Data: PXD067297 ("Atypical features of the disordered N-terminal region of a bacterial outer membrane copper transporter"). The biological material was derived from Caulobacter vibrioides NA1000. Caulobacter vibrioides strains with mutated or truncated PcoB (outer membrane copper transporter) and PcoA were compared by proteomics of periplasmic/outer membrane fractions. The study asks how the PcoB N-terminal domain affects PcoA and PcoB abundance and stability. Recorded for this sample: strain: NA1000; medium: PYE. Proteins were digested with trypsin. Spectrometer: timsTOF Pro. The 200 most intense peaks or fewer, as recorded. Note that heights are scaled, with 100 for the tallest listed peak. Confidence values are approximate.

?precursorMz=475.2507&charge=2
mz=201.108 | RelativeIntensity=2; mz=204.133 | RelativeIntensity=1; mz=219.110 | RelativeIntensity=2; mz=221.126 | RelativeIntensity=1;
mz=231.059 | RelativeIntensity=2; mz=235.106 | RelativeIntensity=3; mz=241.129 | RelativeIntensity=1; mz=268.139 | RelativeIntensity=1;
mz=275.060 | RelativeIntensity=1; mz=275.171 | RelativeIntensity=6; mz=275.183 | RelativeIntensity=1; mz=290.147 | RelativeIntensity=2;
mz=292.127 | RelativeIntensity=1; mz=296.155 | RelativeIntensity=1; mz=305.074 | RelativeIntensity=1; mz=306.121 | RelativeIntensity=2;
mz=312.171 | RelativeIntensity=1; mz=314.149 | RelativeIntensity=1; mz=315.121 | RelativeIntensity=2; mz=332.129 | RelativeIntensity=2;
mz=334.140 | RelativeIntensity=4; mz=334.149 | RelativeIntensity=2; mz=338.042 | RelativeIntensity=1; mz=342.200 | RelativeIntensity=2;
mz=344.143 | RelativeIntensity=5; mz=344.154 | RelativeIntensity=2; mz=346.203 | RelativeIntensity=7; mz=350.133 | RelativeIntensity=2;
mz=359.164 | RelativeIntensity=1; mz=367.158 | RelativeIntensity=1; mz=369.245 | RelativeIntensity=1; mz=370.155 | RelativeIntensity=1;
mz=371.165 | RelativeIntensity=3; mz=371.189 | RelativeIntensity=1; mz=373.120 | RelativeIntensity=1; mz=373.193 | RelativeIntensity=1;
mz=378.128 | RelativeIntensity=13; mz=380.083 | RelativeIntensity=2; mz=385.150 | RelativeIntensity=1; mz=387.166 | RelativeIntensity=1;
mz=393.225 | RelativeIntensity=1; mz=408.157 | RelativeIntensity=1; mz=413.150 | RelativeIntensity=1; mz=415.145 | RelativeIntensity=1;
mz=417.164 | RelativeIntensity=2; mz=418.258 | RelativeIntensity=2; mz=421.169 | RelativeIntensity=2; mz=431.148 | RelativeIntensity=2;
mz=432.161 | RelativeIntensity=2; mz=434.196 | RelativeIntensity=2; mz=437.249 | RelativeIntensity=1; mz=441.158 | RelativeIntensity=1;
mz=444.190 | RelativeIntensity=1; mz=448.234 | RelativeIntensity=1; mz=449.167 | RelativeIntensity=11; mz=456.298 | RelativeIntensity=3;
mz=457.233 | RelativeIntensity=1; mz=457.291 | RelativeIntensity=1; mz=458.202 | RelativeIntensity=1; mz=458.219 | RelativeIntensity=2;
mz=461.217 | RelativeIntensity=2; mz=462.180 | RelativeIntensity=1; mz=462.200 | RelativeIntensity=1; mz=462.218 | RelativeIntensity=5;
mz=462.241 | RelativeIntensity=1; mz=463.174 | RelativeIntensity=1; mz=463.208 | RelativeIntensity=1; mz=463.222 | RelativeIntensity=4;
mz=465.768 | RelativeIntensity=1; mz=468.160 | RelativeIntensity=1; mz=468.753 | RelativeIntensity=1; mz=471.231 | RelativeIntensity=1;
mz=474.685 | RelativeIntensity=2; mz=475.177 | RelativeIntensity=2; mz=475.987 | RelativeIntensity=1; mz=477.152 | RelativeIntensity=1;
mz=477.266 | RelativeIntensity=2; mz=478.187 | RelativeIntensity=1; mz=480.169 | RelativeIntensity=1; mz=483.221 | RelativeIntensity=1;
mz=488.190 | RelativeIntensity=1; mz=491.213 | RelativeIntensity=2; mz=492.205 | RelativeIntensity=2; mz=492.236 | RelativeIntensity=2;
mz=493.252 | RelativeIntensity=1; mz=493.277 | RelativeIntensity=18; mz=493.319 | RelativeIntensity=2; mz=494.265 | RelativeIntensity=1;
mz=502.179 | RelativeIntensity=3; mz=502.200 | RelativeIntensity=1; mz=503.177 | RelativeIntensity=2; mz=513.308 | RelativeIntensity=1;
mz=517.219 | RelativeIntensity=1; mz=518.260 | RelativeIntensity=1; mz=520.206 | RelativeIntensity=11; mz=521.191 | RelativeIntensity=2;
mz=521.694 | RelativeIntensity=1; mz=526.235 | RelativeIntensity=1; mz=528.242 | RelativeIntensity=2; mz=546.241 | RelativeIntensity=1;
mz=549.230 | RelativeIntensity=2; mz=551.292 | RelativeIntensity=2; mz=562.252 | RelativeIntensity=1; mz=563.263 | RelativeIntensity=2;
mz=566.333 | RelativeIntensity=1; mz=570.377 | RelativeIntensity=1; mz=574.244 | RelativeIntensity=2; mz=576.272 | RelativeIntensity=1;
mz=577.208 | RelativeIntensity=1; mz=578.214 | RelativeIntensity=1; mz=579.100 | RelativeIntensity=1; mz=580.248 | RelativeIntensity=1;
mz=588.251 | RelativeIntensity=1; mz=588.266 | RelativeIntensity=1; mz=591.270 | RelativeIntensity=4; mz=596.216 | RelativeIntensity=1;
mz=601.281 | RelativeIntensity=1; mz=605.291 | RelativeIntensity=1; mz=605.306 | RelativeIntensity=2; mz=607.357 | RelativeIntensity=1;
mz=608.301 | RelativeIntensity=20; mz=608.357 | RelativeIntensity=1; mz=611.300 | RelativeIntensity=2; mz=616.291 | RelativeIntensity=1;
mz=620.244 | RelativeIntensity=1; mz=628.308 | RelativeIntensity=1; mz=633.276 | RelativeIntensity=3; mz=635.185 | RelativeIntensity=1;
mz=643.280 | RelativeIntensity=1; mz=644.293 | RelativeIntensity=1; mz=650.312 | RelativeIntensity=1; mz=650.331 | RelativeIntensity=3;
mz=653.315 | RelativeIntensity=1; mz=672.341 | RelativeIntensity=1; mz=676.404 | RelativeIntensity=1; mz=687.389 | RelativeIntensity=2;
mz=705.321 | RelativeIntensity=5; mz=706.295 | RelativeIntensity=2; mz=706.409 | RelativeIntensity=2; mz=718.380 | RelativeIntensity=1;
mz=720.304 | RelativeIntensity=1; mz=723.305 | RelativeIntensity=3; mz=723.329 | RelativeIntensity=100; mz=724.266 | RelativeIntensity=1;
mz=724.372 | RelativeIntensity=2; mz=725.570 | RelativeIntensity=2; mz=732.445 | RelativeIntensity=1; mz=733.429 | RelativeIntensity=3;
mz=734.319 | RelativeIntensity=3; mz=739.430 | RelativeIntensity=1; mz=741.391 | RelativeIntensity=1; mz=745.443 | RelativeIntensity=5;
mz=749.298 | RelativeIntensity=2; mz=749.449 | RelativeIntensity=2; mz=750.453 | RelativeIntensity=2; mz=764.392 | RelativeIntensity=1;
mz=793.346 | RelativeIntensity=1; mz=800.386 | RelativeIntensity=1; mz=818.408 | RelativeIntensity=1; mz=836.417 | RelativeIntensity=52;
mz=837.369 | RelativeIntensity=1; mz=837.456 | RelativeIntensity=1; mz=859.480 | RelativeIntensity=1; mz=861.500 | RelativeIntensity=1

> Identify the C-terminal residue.
That is lysine (K).

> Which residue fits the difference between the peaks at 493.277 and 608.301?
The gap equals 115.024 and corresponds to aspartate (D), which has a residue mass of 115.027.

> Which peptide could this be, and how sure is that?
* ILDDFAAGK	99%

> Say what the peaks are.
mz,ion
204.133,y2+
219.110,internal FA
231.059,internal DD
275.171,y3+
290.147,internal FAA
334.140,internal DFA
342.200,b3+
344.143,internal LDD
346.203,y4+
378.128,internal DDF
449.167,internal DDFA
457.233,b4+
491.213,internal LDDF
493.277,y5+
591.270,y6-NH3+
608.301,y6+
705.321,y7-H2O+
706.295,y7-NH3+
723.329,y7+
818.408,y8-H2O+
836.417,y8+

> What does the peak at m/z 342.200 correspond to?
Peak m/z 342.200 -> b3+: the first 3 residues (ILD), charge 1+.

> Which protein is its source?
NADH-quinone oxidoreductase chain E (nuoE, A0A0H3C808), residues 165 to 173.

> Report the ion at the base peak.
m/z 723.329, ion y7+, the last 7 residues (DDFAAGK), charge 1+.